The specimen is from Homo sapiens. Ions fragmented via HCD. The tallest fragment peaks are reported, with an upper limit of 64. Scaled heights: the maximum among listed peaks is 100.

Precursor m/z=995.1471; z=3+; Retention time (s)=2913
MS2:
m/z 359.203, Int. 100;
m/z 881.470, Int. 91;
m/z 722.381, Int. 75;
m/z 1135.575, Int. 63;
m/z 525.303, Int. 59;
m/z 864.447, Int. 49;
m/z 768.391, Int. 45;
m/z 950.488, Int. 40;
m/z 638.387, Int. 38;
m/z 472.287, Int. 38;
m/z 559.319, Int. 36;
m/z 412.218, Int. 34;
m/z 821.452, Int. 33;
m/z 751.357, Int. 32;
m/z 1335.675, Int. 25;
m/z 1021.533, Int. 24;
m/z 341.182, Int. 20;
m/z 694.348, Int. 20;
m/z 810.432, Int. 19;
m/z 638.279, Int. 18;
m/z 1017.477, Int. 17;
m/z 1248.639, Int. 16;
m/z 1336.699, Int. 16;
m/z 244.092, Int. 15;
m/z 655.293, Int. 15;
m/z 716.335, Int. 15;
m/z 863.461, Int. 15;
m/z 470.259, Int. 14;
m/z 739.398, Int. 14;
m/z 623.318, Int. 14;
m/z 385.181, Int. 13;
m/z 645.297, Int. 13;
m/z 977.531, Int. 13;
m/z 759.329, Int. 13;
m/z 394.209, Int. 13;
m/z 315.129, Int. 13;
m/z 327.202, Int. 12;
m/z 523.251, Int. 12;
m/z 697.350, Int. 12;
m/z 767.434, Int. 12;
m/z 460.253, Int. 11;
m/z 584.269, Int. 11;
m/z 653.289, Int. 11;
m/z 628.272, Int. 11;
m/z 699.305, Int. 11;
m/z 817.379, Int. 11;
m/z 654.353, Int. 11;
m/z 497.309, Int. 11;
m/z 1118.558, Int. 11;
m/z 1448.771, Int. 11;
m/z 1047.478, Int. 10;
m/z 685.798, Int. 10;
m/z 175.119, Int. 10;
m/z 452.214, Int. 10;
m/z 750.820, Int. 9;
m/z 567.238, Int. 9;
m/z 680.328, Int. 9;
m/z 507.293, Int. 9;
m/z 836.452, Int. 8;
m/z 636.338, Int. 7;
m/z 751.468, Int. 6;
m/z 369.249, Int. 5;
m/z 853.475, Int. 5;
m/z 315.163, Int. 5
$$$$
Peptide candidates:
* VGNNPYATTEGNSTELSINAEVYSLPSR (confidence 99%)
Elemental formula: C127H199N35O48; Calculated monoisotopic mass: 2982.4207 Da; Bonds covered: 17 of 27; Taxon: Homo sapiens
Marked peaks: 175.119 (y1); 315.129 (internal NAE); 315.163 (internal SIN); 359.203 (y3); 385.181 (b4); 472.287 (y4); 559.319 (y5); 628.272 (b6-NH3); 645.297 (b6); 699.305 (b7-NH3); 716.335 (b7); 722.381 (y6); 817.379 (b8); 821.452 (y7); 950.488 (y8); 1021.533 (y9); 1047.478 (b10); 1118.558 (y10-NH3); 1135.575 (y10); 1248.639 (y11); 1335.675 (y12); 1448.771 (y13)